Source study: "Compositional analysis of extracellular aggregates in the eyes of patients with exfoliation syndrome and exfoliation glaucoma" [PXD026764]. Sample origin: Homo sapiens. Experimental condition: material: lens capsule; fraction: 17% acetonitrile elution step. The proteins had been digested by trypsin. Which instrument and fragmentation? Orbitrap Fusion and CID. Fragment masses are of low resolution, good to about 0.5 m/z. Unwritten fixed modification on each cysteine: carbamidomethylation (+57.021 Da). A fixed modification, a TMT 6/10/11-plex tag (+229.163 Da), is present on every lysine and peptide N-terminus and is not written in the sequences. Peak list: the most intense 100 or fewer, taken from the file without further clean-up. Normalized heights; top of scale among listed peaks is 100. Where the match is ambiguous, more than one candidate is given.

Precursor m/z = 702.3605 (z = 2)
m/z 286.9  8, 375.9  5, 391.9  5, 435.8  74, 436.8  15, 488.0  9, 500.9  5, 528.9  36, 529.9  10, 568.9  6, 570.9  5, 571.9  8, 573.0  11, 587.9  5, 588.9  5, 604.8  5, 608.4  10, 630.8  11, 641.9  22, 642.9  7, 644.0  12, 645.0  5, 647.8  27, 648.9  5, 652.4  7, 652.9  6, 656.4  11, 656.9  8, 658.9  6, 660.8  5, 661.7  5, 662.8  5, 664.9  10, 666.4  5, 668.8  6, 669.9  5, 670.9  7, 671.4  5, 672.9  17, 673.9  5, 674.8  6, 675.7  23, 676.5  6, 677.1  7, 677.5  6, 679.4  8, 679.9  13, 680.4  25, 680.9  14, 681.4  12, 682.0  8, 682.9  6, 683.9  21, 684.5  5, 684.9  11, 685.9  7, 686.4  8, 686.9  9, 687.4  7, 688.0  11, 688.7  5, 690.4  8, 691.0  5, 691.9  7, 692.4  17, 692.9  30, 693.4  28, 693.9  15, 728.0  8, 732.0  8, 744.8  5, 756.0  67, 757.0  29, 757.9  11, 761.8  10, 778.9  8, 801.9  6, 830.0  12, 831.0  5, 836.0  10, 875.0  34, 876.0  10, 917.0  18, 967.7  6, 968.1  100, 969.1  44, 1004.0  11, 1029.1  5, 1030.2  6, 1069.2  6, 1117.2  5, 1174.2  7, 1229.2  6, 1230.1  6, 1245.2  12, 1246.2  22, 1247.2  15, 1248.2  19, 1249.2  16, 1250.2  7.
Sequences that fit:
- GLELNPDTCR 95%
Calculated mass: 1402.7078 Da | Precursor mass error: -0.9 ppm | Explained intensity: 43% | Bond coverage: 8 of 9 | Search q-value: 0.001 | From protein: Isoform VEGF-B167 of Vascular endothelial growth factor B (VEGFB, P49765-2) | Location: 173-182 | Protein's organism: Homo sapiens
Fragment assignments:
b1	286.9
y3	435.8
y3 iso1	436.8
a3	500.9
b3	528.9
b3 iso1	529.9
y5-NH3	630.8
y5	647.8
y5 iso1	648.9
precursor-H2O^2	692.9
y6-NH3	744.8
b5	756.0
b5 iso1	757.0
y6	761.8
y7	875.0
y7 iso1	876.0
b7	968.1
b7 iso1	969.1
y8	1004.0
b8	1069.2
y9	1117.2
b9	1229.2